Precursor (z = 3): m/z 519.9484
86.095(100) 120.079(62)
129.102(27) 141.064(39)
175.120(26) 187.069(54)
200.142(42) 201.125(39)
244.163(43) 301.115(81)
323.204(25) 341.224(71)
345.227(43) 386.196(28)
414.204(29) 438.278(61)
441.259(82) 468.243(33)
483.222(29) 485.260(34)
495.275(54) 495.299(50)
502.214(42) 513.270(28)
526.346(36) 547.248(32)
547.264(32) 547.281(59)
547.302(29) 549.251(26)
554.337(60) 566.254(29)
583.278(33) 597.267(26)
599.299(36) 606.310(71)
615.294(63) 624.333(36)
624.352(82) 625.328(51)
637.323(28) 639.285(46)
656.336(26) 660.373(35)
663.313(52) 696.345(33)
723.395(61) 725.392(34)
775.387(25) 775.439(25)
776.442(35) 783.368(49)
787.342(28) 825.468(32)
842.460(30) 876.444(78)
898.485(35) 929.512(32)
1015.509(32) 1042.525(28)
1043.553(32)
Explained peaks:
m/z 175.120: y1 +R
m/z 345.227: y3 +GL
m/z 547.281: y5 +SD
m/z 660.373: y6 +L
m/z 775.387: y7 +D
m/z 876.444: y8 +T
m/z 441.259: b4
m/z 554.337: b5 +L
m/z 898.485: b8 +QTD
m/z 526.346: a5
m/z 86.095: immonium L/I
Candidate sequences:
1. RIGNLQTDLSDGLR, 99%
Modified residues: none | Chemical formula: C64H112N22O23 | Calculated monoisotopic mass: 1556.8271 Da | Bonds covered: 8 of 13 | Protein's organism: Homo sapiens | Precursor neutral mass: 1556.823 Da

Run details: Species: Homo sapiens. For digestion, trypsin was used. Tandem mass spectra were obtained on TripleTOF 5600.